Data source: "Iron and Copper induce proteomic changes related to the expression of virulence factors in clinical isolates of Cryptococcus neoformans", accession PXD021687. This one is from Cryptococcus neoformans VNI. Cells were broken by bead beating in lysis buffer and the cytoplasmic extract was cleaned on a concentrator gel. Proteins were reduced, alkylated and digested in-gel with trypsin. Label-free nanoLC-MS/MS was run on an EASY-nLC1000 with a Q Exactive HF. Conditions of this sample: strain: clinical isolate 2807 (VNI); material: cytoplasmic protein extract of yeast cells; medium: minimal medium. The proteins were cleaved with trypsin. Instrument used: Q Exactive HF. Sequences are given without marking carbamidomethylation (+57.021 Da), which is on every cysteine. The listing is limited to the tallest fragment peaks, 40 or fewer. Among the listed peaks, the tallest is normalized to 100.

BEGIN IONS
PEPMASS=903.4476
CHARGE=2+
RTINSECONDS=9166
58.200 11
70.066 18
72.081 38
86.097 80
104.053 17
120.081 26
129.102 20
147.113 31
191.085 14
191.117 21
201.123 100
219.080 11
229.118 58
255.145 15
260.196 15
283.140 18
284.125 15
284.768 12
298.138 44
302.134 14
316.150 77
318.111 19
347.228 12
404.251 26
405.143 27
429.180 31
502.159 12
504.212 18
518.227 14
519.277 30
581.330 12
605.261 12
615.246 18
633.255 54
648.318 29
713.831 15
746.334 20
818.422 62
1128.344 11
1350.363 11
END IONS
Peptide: DISMGEILEGLEDGSLK
ID confidence: 99%
Lower-ranked matches: none
PTMs: none | Elemental formula: C76H128N18O30S | Theoretical neutral mass: 1804.8764 Da | Cleavages seen: 12 of 16 | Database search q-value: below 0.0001 | Taxon: Cryptococcus neoformans | Neutral mass: 1804.881 Da
Annotated peaks:
201.123,a2
86.097,imm(L/I)
316.150,b3
818.422,y8
229.118,b2
633.255,b6
298.138,b3-H2O
147.113,y1
429.180,b4-H2O
519.277,y5
648.318,y6
405.143,int(SMGE)
404.251,y4
129.102,y1-H2O
746.334,b7
318.111,int(MGE)
504.212,b5
615.246,b6-H2O
104.053,imm(M)
260.196,y2
191.085,int(SM-CO)
605.261,a6
347.228,y3
219.080,int(SM)